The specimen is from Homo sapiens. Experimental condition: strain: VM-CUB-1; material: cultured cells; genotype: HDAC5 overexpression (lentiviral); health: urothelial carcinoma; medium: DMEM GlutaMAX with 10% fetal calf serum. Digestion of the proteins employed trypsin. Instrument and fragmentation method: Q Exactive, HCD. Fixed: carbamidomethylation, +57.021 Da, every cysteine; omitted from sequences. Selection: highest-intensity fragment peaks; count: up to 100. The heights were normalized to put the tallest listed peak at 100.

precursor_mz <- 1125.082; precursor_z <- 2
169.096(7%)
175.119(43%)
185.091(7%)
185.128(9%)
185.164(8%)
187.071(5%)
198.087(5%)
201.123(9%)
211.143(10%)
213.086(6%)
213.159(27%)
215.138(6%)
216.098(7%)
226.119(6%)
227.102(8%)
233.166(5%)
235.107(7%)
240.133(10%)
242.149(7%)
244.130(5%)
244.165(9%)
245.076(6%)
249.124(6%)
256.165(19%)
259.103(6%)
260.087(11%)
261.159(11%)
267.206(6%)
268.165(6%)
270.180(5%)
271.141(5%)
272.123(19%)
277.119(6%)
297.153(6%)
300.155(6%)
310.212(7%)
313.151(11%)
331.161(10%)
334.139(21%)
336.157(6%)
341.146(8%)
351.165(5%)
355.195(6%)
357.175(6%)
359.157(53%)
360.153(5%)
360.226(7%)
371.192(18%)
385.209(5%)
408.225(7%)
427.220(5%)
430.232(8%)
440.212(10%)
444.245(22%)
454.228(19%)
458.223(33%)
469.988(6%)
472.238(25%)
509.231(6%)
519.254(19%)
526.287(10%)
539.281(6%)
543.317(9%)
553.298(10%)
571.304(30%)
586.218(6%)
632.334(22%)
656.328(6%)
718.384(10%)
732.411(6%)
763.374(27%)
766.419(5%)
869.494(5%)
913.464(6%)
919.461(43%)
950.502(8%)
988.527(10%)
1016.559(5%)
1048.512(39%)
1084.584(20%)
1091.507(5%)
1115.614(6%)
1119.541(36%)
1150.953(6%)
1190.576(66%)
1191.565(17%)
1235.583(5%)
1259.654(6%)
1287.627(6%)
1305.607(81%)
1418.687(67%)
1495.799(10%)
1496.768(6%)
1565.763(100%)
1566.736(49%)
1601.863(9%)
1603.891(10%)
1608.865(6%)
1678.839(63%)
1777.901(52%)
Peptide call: ISDGVVLFIDAAEGVMLNTER
Conf.: almost certain, 99%
Molecular formula: C98H161N25O33S
Calculated monoisotopic mass: 2248.1409 Da
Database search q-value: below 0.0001
Protein's organism: Homo sapiens
Neutral mass: 2248.149 Da
Explained peaks: 175.119 y1, 519.254 y4, 632.334 y5, 763.374 y6, 919.461 y8, 1048.512 y9, 1119.541 y10, 1190.576 y11, 1305.607 y12, 1418.687 y13, 1565.763 y14, 1678.839 y15, 1777.901 y16, 201.123 b2, 472.238 b5, 571.304 b6, 454.228 b5-18, 553.298 b6-18, 444.245 a5, 185.164 int VL-28, 187.071 int DA, 198.087 int NT-18, 213.159 int VL, 216.098 int NT, 233.166 int LF-28, 256.165 int GVV, 260.087 int SDG, 261.159 int LF, 272.123 int DGV, 300.155 int IDA, 357.175 int AEGV, 359.157 int SDGV, 360.226 int VLF, 371.192 int DGVV, 458.223 int LNTE